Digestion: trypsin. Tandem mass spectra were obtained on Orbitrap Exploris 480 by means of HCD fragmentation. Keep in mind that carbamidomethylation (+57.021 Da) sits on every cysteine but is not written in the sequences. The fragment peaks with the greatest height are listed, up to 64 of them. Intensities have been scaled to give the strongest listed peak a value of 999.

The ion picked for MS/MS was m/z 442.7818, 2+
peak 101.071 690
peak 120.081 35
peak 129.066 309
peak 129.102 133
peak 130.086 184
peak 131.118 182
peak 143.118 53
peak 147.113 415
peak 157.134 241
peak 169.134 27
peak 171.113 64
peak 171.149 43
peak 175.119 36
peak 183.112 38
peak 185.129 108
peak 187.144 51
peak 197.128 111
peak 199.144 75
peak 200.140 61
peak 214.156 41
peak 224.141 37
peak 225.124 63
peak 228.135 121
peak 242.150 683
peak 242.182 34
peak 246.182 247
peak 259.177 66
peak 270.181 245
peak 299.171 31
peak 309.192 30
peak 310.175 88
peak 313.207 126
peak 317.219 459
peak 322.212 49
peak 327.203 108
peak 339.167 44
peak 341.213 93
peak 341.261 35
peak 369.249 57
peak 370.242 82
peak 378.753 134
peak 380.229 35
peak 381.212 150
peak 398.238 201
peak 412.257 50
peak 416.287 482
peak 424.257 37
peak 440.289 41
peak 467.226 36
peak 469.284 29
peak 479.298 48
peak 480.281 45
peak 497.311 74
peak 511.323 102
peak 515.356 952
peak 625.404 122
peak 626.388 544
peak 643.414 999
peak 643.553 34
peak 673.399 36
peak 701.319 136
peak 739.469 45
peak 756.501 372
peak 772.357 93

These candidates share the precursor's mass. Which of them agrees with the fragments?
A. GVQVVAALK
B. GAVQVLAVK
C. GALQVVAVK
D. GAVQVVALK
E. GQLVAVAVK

C, peptide GALQVVAVK. The counts of b and y ions that match are 1 for A, 7 for B, 11 for C, 5 for D and 7 for E.

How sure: 99%
Annotation: [(101.07, "a2"), (129.07, "b2"), (129.10, "y1-H2O"), (130.09, "y1-NH3"), (143.12, "int(VA-CO)"), (147.11, "y1"), (157.13, "int(AL-CO)"), (171.11, "int(VA)"), (171.15, "int(VV-CO)"), (185.13, "int(AL)"), (199.14, "int(VV)"), (200.14, "int(QV-CO)"), (214.16, "a3"), (224.14, "b3-H2O"), (228.14, "int(QV)"), (242.15, "b3"), (246.18, "y2"), (270.18, "int(VVA)"), (317.22, "y3"), (322.21, "y6++"), (327.20, "int(QVV)"), (369.25, "int(VVAV)"), (370.24, "y7-NH3++"), (378.75, "y7++"), (398.24, "int(QVVA)"), (412.26, "int(ALQV)"), (416.29, "y4"), (440.29, "int(LQVV)"), (515.36, "y5"), (626.39, "y6-NH3"), (643.41, "y6"), (739.47, "y7-NH3"), (756.50, "y7")]